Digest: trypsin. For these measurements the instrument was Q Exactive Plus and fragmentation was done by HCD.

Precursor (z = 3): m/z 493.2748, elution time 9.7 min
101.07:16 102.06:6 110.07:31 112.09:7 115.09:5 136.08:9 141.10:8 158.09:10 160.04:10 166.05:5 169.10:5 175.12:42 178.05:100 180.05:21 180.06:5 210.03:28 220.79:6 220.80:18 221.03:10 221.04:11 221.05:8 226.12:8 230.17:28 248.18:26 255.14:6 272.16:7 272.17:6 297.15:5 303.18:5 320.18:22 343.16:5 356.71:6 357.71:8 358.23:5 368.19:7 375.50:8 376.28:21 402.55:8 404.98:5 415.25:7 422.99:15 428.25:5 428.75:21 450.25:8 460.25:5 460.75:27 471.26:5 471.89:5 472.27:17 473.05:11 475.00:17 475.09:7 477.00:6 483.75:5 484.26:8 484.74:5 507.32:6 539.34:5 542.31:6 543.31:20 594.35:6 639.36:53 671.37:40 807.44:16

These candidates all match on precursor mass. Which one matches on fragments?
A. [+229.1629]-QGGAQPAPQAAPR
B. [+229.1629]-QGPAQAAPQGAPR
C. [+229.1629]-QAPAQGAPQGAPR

Option A.

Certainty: 0.99
Annotation:
y1	175.12
y2	272.17
y5	542.31
y6	639.36
y6²⁺	320.18
y8	807.44
b1	358.23
b2	415.25
b3	472.27
b4	543.31
b5	671.37
y1-NH3	158.09
y2-NH3	255.14
int. AQP	297.15
int. AQPA	368.19
imm Q	101.07
imm R-NH3	112.09
tag ion	230.17